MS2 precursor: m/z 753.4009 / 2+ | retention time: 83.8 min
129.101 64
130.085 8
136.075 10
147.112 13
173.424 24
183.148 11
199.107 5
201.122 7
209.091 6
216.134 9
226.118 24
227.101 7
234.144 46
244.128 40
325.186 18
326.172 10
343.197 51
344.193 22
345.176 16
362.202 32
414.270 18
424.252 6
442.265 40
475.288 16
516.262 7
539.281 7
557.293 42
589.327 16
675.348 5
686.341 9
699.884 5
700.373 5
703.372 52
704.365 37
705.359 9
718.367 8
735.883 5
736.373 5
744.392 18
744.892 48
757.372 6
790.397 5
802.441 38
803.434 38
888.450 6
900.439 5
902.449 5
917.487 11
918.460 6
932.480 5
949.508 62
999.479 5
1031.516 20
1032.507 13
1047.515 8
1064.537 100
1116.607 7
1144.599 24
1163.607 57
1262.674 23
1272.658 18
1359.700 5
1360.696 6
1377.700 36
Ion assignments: {"147.112": "y1", "234.144": "y2", "362.202": "y3", "475.288": "y4", "589.327": "y5", "703.372": "y6", "802.441": "y7", "949.508": "y8", "1064.537": "y9", "1163.607": "y10", "1262.674": "y11", "1377.700": "y12", "244.128": "b2", "343.197": "b3", "442.265": "b4", "557.293": "b5", "704.365": "b6", "803.434": "b7", "1031.516": "b9", "516.262": "b9^2", "1144.599": "b10", "1272.658": "b11", "1359.700": "b12", "129.101": "y1-H2O", "130.085": "y1-NH3", "344.193": "y3-H2O", "345.176": "y3-NH3", "932.480": "y8-NH3", "1047.515": "y9-NH3", "226.118": "b2-H2O", "227.101": "b2-NH3", "325.186": "b3-H2O", "326.172": "b3-NH3", "424.252": "b4-H2O", "539.281": "b5-H2O", "900.439": "b8-NH3", "216.134": "a2", "414.270": "a4", "1116.607": "a10", "744.392": "precursor-H2O^2", "744.892": "precursor-NH3^2", "1360.696": "b12 iso1"}
Suggested sequence: KDVVDFVNNIQSK, probability 99%
Mods: none | Formula: C66H108N18O22 | Precursor mass error: -0.9 ppm | Share of listed intensity explained: 87% | Cleavages seen: 12 of 12 | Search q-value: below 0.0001 | From protein: Pyruvate:ferredoxin oxidoreductase (nifJ, A0A3E2VL12) | Residues: 636-648 | Taxon: Enterocloster citroniae | Observed mass: 1504.787 Da | Order taken from the database: none

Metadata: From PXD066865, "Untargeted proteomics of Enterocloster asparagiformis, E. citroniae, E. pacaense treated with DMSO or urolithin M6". Sample details: material: cell lysate; treatment: vehicle (DMSO); time: 4 h. Cleavage enzyme: trypsin. The data come from Orbitrap Fusion.